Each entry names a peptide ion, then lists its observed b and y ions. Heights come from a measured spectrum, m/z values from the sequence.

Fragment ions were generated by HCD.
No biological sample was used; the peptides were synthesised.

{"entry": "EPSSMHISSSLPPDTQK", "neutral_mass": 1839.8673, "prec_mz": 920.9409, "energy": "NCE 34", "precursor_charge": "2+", "msms": [[147.113, 17, "y1"], [376.219, 18, "y3"], [588.299, 10, "y5"], [685.352, 100, "y6"], [1059.532, 20, "y10"], [1172.616, 13, "y11"]]}

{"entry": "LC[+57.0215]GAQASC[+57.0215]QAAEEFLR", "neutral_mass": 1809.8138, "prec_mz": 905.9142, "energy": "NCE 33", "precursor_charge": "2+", "msms": [[175.119, 23, "y1"], [274.122, 27, "b2"], [288.203, 11, "y2"], [331.143, 35, "b3"], [402.181, 14, "b4"], [435.271, 17, "y3"], [530.239, 5, "b5"], [564.314, 20, "y4"], [601.276, 6, "b6"], [693.357, 18, "y5"], [764.394, 41, "y6"], [835.431, 32, "y7"], [963.489, 24, "y8"], [1123.520, 33, "y9"], [1210.552, 100, "y10"], [1281.589, 79, "y11"], [1409.648, 34, "y12"], [1480.685, 10, "y13"], [1537.706, 33, "y14"]]}

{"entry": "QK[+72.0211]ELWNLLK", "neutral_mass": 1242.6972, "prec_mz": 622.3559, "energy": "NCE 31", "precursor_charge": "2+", "msms": [[147.113, 71, "y1"], [244.166, 3, "y4²⁺"], [260.197, 68, "y2"], [329.182, 30, "b2"], [373.281, 9, "y3"], [393.747, 5, "y6²⁺"], [436.219, 4, "b6²⁺"], [458.225, 20, "b3"], [487.324, 42, "y4"], [571.309, 21, "b4"], [673.403, 60, "y5"], [757.388, 2, "b5"], [786.487, 61, "y6"], [871.431, 5, "b6"], [915.530, 100, "y7"], [1115.646, 10, "y8"]]}

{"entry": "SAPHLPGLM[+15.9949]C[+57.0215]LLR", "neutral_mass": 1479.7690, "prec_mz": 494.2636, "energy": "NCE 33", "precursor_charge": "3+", "msms": [[159.076, 69, "b2"], [175.119, 100, "y1"], [256.129, 6, "b3"], [288.203, 90, "y2"], [330.677, 8, "b7²⁺"], [393.188, 53, "b4"], [401.287, 89, "y3"], [506.272, 86, "b5"], [660.346, 74, "b7"], [773.430, 71, "b8"], [878.459, 6, "y7"]]}

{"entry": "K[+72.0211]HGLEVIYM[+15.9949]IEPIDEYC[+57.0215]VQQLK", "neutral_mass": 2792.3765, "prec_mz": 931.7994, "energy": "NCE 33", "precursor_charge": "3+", "msms": [[147.113, 9, "y1"], [260.197, 8, "y2"], [338.182, 18, "b2"], [368.703, 2, "b6²⁺"], [388.255, 8, "y3"], [395.204, 5, "b3"], [425.245, 14, "b7²⁺"], [506.777, 31, "b8²⁺"], [508.288, 9, "b4"], [516.314, 17, "y4"], [580.294, 21, "b9²⁺"], [615.382, 14, "y5"], [637.330, 20, "b5"], [701.358, 3, "b11²⁺"], [736.399, 63, "b6"], [775.413, 4, "y6"], [849.483, 100, "b7"], [1012.546, 53, "b8"], [1079.034, 3, "y17²⁺"], [1090.008, 1, "b17²⁺"], [1159.582, 48, "b9"], [1272.666, 10, "b10"], [1324.143, 9, "b21²⁺"], [1401.708, 20, "b11"]]}

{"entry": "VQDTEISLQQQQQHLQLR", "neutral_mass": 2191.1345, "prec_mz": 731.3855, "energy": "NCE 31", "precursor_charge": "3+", "msms": [[175.119, 55, "y1"], [228.134, 100, "b2"], [288.203, 24, "y2"], [333.706, 3, "y5²⁺"], [343.161, 31, "b3"], [397.735, 1, "y6²⁺"], [416.262, 48, "y3"], [444.209, 7, "b4"], [461.764, 2, "y7²⁺"], [525.794, 3, "y8²⁺"], [529.346, 33, "y4"], [573.251, 9, "b5"], [589.823, 9, "y9²⁺"], [653.852, 19, "y10²⁺"], [666.405, 41, "y5"], [710.394, 20, "y11²⁺"], [753.910, 85, "y12²⁺"], [773.368, 1, "b7"], [794.463, 29, "y6"], [810.452, 40, "y13²⁺"], [832.405, 1, "b14²⁺"], [874.974, 19, "y14²⁺"], [886.452, 1, "b8"], [922.522, 33, "y7"], [925.498, 24, "y15²⁺"], [983.011, 63, "y16²⁺"], [1014.510, 1, "b9"], [1047.040, 3, "y17²⁺"], [1050.580, 45, "y8"], [1142.569, 1, "b10"], [1178.639, 27, "y9"], [1306.698, 22, "y10"], [1419.781, 7, "y11"], [1506.814, 20, "y12"], [1748.940, 1, "y14"]]}

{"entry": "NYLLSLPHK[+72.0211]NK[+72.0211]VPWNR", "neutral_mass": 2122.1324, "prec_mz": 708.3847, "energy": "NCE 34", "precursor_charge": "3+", "msms": [[175.119, 20, "y1"], [278.114, 39, "b2"], [286.651, 2, "y4²⁺"], [289.162, 6, "y2"], [391.198, 44, "b3"], [436.243, 2, "y6²⁺"], [475.241, 4, "y3"], [504.282, 1, "b4"], [572.294, 100, "y4"], [593.322, 1, "y8²⁺"], [661.852, 23, "y9²⁺"], [671.362, 17, "y5"], [710.378, 74, "y10²⁺"], [766.920, 6, "y11²⁺"], [810.436, 14, "y12²⁺"], [866.978, 18, "y13²⁺"], [871.478, 9, "y6"], [923.520, 15, "y14²⁺"], [985.521, 31, "y7"], [1185.637, 37, "y8"], [1252.668, 2, "b10"], [1322.696, 16, "y9"], [1419.749, 38, "y10"]]}

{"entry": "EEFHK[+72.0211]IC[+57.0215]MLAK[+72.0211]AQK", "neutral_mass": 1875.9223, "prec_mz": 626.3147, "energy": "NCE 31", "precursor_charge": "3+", "msms": [[147.113, 68, "y1"], [259.092, 3, "b2"], [275.171, 15, "y2"], [309.184, 1, "y5²⁺"], [346.208, 36, "y3"], [365.727, 7, "y6²⁺"], [428.714, 2, "b6²⁺"], [546.325, 35, "y4"], [617.362, 100, "y5"], [667.862, 3, "y10²⁺"], [730.446, 50, "y6"], [743.336, 21, "b5"], [766.368, 2, "b11²⁺"], [856.420, 25, "b6"], [861.486, 21, "y7"], [865.916, 5, "b13²⁺"], [1016.451, 1, "b7"]]}

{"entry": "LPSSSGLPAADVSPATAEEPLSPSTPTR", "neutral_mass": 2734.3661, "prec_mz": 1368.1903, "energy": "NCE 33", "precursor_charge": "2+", "msms": [[175.119, 12, "y1"], [211.144, 10, "b2"], [298.176, 11, "b3"], [373.219, 21, "y3"], [529.262, 71, "b6"], [642.346, 28, "b7"], [658.352, 69, "y6"], [745.384, 25, "y7"], [810.436, 6, "b9"], [955.521, 100, "y9"], [996.500, 11, "b11"], [1047.521, 14, "y21²⁺"], [1084.563, 26, "y10"], [1213.606, 17, "y11"], [1284.643, 18, "y12"], [1350.690, 6, "b15"], [1385.691, 12, "y13"], [1553.781, 90, "y15"], [1640.813, 52, "y16"], [1739.881, 21, "y17"], [1854.908, 20, "y18"], [1925.945, 10, "y19"]]}